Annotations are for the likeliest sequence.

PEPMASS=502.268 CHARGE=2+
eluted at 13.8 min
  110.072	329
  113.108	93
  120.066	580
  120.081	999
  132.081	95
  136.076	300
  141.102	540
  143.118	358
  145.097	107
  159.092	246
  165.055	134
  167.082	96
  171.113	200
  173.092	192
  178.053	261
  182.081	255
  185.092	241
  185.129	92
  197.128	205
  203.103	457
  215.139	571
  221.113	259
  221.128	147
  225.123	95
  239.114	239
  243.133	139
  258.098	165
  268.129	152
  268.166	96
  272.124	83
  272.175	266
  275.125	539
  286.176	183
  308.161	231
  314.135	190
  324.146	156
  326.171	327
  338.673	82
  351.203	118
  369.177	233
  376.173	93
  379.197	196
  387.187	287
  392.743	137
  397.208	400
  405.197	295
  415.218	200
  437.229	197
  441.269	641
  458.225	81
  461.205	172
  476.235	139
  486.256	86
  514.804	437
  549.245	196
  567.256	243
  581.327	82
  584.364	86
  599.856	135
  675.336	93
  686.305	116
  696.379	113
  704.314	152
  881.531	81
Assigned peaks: 120.066 [y1 +T] | 221.113 [y2 +T] | 405.197 [y4 +PS] | 476.235 [y5 +A] | 243.133 [b2 +EI] | 415.218 [b4 +TA] | 203.103 [y2-18] | 387.187 [y4-18] | 458.225 [y5-18] | 225.123 [b2-18] | 326.171 [b3-18] | 397.208 [b4-18] | 581.327 [b6-18] | 215.139 [a2] | 268.166 [int ITA-18] | 286.176 [int ITA]
Call: EITALAPSTT
P(correct): 99%
Alternatives: -
Formula: C43H74N10O17 | Intensity explained: 28% | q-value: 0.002 | Neutral mass: 1002.521 Da

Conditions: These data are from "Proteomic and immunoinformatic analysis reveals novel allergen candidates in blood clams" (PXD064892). Enzyme: trypsin. These spectra were measured on Orbitrap Exploris 240.